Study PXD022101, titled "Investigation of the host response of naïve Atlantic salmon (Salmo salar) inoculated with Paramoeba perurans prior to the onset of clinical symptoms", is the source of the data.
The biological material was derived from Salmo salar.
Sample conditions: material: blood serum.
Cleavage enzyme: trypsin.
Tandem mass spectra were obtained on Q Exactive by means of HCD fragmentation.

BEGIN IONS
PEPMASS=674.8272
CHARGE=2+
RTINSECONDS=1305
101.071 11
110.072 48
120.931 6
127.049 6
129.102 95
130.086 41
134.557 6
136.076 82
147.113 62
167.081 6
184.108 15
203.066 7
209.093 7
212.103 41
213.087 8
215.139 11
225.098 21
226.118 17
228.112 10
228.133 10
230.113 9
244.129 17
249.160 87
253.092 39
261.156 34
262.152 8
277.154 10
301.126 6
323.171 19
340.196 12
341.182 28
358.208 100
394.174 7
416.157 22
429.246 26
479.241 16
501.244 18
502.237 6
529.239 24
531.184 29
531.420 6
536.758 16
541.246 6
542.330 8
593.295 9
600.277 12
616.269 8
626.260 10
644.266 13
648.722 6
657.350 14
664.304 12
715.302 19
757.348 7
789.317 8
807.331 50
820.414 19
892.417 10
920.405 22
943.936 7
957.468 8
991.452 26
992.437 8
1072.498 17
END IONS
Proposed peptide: YIDHYDIAPNK
Reliability: high
PTMs: none
Monoisotopic mass: 1347.6459 Da
Precursor mass error: -4.5 ppm
Bond coverage: 10 of 10
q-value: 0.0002
Protein's organism: Salmo salar
Precursor neutral mass: 1347.640 Da
Order taken from the database: none
Interpreted peaks: 147.113 is y1 | 261.156 is y2 | 358.208 is y3 | 429.246 is y4 | 542.330 is y5 | 657.350 is y6 | 820.414 is y7 | 957.468 is y8 | 479.241 is y8++ | 1072.498 is y9 | 536.758 is y9++ | 593.295 is y10++ | 277.154 is b2 | 529.239 is b4 | 807.331 is b6 | 920.405 is b7 | 991.452 is b8 | 129.102 is y1-H2O | 130.086 is y1-NH3 | 244.129 is y2-NH3 | 340.196 is y3-H2O | 341.182 is y3-NH3 | 789.317 is b6-H2O | 249.160 is a2 | 501.244 is a4 | 892.417 is a7 | 184.108 is internal PN-CO | 212.103 is internal PN | 225.098 is internal DH-CO | 253.092 is internal DH | 301.126 is internal HY | 416.157 is internal DHY | 531.184 is internal DHYD | 110.072 is immonium H | 136.076 is immonium Y